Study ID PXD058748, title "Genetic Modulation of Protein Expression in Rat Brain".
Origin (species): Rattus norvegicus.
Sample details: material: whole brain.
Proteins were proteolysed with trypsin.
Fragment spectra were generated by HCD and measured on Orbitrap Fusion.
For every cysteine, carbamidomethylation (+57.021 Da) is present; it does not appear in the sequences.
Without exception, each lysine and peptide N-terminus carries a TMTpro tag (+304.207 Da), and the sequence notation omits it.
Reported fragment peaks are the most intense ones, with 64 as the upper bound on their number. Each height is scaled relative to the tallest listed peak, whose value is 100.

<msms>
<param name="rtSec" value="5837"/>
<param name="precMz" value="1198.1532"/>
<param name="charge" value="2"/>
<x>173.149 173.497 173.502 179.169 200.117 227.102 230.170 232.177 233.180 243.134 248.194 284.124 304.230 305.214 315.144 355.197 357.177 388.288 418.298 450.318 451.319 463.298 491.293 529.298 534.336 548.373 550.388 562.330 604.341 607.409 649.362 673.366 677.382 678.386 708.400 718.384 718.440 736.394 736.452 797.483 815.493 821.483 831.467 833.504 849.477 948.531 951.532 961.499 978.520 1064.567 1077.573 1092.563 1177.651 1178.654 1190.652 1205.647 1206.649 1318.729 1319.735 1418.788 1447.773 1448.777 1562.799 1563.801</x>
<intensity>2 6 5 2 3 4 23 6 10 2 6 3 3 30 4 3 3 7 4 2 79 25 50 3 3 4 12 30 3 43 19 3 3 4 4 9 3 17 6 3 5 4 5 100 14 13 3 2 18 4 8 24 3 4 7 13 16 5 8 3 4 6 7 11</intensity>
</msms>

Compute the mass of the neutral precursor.
In daltons, 2394.292, from (m/z − 1.00728) × 2.

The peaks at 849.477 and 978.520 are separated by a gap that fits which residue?
The gap amounts to 129.043; the matching residue is glutamate (E) at residue mass 129.043.

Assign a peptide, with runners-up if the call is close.
WASSLENLLEDPEGVK, 0.99

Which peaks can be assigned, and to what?
833.50 = y5; 451.32 = y1; 491.29 = b1; 607.41 = y3; 562.33 = b2; 305.21 = tag ion; 463.30 = a1; 1092.56 = b7; 649.36 = b3; 978.52 = b6; 736.39 = b4; 1206.65 = b8 M+1; 849.48 = b5; 1205.65 = b8; 948.53 = y6; 550.39 = y2; 1563.80 = b11 M+1; 718.38 = b4-H2O; 1077.57 = y7; 1319.74 = b9 M+1; 1562.80 = b11; 1190.65 = y8; 736.45 = y4; 1448.78 = b10 M+1; 831.47 = b5-H2O; 1318.73 = b9; 815.49 = y5-H2O; 708.40 = a4; 821.48 = a5; 227.10 = PE internal; 1178.65 = a8 M+1; 1447.77 = b10; 1064.57 = a7; 718.44 = y4-H2O; 534.34 = a2; 1177.65 = a8; 357.18 = LEN internal; 284.12 = PEG internal; 243.13 = LE internal

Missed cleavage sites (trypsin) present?
The peptide contains none.

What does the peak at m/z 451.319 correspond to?
You are looking at y1 at m/z 451.319, which corresponds to the last residue (K), charge 1+.

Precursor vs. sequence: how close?
The calculated value is m/z 1198.1537, and the resulting error is -0.4 ppm.